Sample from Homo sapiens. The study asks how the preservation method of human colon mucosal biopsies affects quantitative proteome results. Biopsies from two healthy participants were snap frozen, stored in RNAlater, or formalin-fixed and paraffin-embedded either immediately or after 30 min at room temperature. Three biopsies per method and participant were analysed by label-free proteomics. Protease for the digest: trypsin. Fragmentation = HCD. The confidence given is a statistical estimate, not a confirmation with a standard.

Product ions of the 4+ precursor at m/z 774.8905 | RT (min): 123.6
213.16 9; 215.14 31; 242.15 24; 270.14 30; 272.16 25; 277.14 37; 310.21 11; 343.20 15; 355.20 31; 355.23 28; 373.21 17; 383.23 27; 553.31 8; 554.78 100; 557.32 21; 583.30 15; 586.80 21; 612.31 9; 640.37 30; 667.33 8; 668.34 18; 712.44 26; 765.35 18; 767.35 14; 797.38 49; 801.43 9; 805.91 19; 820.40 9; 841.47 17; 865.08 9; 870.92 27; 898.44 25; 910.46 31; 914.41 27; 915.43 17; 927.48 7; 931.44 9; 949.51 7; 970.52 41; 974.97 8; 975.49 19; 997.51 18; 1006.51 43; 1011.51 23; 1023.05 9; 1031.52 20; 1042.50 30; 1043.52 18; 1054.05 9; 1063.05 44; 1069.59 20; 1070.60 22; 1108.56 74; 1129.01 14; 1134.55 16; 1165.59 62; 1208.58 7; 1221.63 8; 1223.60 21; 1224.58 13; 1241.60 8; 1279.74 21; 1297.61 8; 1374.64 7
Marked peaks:
m/z 553.31: y(4)
m/z 668.34: y(5) +D
m/z 797.38: y(6) +E
m/z 910.46: y(7) +I
m/z 1011.51: y(8) +T
m/z 1108.56: y(9) +P
m/z 554.78: y(9) 2+
m/z 1223.60: y(10) +D
m/z 612.31: y(10) 2+
m/z 1241.60: y(20) 2+
m/z 272.16: b(3) +SAL
m/z 373.21: b(4) +T
m/z 355.20: b(4)-H2O
m/z 343.20: int TIQ
m/z 355.23: int IQL
Possible identities:
1) SALTIQLIQNHFVDEYDPTIEDSYRK isolated at M+1, 90%
Modifications: none | Molecular formula: C138H211N35O46 | Calculated monoisotopic mass: 3094.5247 Da | Intensity explained: 32% | Cleavages seen: 10 of 25 | Neutral mass: 3095.533 Da (M+1 peak) | Order not fixed by the main ion series: S1-L3, I5-Q6, L7-Y16, S23-K26